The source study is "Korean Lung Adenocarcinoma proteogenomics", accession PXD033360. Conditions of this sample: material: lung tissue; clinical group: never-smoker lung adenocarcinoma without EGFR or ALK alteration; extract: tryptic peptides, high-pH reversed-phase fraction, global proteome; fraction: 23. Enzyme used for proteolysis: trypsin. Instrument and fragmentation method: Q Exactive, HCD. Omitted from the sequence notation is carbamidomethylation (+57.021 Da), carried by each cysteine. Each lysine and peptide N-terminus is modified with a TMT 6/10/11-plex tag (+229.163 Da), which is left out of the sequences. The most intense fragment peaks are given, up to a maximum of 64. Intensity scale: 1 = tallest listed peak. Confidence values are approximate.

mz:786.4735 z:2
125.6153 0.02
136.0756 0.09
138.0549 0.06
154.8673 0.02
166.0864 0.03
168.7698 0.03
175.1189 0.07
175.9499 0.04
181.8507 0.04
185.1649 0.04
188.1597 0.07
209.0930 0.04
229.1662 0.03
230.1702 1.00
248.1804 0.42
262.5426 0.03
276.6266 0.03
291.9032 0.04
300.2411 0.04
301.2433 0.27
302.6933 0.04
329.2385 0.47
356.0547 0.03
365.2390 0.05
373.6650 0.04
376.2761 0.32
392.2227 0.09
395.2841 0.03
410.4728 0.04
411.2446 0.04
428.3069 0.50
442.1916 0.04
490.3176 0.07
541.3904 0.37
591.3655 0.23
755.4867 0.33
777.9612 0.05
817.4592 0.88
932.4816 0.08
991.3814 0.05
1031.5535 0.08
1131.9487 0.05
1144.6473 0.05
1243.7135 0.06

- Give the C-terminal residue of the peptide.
  Lysine, written K.

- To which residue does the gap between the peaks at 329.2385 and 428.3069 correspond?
  Here the gap is 99.0684, a match for valine (V) with its residue mass of 99.0684.

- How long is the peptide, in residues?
  10 amino acid residues.

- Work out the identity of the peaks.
  y1 +K (376.28) | y2 +N (490.32) | y3 +T (591.37) | y5 +PE (817.46) | y6 +D (932.48) | y7 +V (1031.55) | y8 +I (1144.65) | y9 +V (1243.71) | b1 +V (329.24) | b2 +V (428.31) | b3 +I (541.39) | b5 +VD (755.49) | a1 (301.24) | precursor-NH3++ (777.96) | int. PETN (442.19) | intact tag (230.17)

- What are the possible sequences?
  VVIVDPETNK (prob. 0.99)

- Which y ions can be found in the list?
  y1, y2, y3, y5, y6, y7, y8 and y9.

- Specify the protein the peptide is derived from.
  Desmoplakin (DSP, P15924), residues 2466 to 2475.